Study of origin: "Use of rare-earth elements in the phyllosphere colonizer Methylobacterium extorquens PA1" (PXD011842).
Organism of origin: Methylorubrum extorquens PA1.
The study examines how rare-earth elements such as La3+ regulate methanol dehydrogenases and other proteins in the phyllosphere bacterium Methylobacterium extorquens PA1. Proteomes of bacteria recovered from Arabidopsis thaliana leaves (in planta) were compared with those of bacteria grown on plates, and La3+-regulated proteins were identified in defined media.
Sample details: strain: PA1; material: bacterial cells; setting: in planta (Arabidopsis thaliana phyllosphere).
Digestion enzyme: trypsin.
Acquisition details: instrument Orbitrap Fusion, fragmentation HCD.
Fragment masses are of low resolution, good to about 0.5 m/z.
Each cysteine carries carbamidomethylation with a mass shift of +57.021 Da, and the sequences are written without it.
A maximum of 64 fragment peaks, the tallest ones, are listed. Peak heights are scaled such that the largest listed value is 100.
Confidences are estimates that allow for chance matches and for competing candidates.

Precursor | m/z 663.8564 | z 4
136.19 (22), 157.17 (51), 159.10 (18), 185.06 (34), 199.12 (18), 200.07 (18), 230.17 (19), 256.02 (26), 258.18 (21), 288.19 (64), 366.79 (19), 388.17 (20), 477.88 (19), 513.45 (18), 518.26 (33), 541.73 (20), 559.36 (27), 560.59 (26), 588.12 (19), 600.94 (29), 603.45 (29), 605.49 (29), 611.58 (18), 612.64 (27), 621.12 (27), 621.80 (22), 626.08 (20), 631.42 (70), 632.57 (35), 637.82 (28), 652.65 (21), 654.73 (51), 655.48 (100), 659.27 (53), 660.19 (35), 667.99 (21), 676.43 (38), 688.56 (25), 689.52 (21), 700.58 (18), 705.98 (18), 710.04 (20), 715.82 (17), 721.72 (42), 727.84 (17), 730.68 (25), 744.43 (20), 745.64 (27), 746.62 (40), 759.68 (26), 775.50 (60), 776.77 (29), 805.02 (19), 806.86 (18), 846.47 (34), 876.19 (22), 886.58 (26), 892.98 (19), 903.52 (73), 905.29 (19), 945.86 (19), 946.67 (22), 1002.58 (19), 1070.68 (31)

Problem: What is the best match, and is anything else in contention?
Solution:
  ARVEGYVASTKPLSYQGTLIDDIR - secure, 99%

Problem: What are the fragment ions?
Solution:
631.42  y_5
288.19  y_2
775.50  b_7
157.17  y_1-18
676.43  b_6
632.57  y_5 M+1
846.47  b_8
518.26  y_4
1070.68  y_19(2+)
688.56  y_12-18(2+)
730.68  b_14(2+)
876.19  b_16(2+)
136.19  immonium Y
744.43  y_6
1002.58  b_19-18(2+)
513.45  b_5

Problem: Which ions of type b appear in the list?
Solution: b5, b6, b7, b8, b14 and b16.

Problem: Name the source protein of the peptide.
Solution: Aminopeptidase (KEC54_19065, A0AAX3WAL9), residues 266 to 289 (not unique: other genes encoding it, 1).

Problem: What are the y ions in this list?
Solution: y2, y4, y5, y6 and y19.